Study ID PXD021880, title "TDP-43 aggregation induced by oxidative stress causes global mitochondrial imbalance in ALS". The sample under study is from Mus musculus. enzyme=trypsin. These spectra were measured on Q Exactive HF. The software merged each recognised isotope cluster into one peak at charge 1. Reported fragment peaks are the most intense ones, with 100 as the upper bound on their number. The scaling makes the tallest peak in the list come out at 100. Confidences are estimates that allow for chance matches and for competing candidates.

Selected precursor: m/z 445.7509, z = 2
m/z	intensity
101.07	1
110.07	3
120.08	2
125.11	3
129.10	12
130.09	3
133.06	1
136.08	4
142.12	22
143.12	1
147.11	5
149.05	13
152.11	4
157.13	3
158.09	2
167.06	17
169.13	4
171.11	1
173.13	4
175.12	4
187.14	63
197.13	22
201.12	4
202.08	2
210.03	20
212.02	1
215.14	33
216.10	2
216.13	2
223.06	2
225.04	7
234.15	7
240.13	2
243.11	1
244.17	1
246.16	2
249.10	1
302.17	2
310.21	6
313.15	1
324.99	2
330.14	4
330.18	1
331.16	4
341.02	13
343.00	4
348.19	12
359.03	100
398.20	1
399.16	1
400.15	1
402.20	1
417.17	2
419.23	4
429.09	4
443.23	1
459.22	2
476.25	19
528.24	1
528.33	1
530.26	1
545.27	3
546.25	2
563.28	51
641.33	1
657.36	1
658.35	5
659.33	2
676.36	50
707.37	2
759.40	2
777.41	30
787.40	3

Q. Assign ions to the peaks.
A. 147.11 y1 +K, 234.15 y2 +S, 348.19 y3 +N, 419.23 y4 +A, 476.25 y5 +G, 563.28 y6 +S, 676.36 y7 +L, 777.41 y8 +T, 215.14 b2 +IT, 657.36 b7, 129.10 y1-18, 130.09 y1-17, 216.13 y2-18, 330.18 y3-18, 331.16 y3-17, 402.20 y4-17, 459.22 y5-17, 545.27 y6-18, 546.25 y6-17, 658.35 y7-18, 659.33 y7-17, 759.40 y8-18, 197.13 b2-18, 310.21 b3-18, 187.14 a2, 173.13 int LS-28, 201.12 int LS, 202.08 int NS, 216.10 int SGA, 243.11 int GAN, 330.14 int SGAN

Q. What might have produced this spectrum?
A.
1) ITLSGANSK - 99%

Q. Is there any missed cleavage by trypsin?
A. No missed cleavages.

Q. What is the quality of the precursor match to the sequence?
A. Using the theoretical m/z of 445.7507, one obtains an error of +0.4 ppm.

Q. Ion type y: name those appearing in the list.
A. y1, y2, y3, y4, y5, y6, y7 and y8.

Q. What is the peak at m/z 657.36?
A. Assignment for m/z 657.36: b7, i.e. the first 7 residues (ITLSGAN), charge 1+.